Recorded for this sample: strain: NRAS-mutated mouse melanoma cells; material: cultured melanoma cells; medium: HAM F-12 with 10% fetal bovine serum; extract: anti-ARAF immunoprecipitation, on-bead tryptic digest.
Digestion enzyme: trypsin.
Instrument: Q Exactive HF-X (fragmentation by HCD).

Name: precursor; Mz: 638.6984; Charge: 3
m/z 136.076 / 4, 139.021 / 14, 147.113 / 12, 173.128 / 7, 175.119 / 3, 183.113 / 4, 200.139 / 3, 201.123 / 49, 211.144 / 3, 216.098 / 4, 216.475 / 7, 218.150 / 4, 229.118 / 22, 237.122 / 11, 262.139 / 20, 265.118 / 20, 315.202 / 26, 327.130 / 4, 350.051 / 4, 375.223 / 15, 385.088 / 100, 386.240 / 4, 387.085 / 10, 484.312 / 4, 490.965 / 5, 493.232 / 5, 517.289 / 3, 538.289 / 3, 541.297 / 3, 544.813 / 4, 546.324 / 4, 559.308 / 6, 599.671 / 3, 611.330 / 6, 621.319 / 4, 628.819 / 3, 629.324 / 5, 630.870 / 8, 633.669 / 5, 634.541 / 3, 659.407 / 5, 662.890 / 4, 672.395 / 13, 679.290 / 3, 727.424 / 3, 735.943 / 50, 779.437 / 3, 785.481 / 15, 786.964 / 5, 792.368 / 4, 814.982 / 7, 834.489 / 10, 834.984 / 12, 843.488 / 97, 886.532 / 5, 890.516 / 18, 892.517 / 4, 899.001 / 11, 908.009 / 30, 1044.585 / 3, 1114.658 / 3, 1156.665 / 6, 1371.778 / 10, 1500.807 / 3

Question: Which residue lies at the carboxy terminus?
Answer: Lysine, K.

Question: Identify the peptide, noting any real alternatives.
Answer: VEGGTPLFTLRKTGAAPAK
Chance of being right: 99%

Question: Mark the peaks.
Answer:
  147.113 y1
  218.150 y2
  315.202 y3
  386.240 y4
  630.870 y12^2
  735.943 y14^2
  814.982 y16^2
  843.488 y17^2
  908.009 y18^2
  229.118 b2
  200.139 y2-H2O
  727.424 y14-NH3^2
  834.489 y17-H2O^2
  899.001 y18-H2O^2
  201.123 a2
  211.144 int(PL)
  216.098 int(GGT)
  834.984 y17-H2O^2 isotope

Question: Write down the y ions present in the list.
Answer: y1, y2, y3, y4, y12, y14, y16, y17 and y18.

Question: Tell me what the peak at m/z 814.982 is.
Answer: The identity of the m/z 814.982 peak is y16^2: the last 16 residues (GTPLFTLRKTGAAPAK), charge 2+.

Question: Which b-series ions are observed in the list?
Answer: b2.

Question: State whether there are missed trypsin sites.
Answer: No cut occurred after R11 and K12, so the count is 2.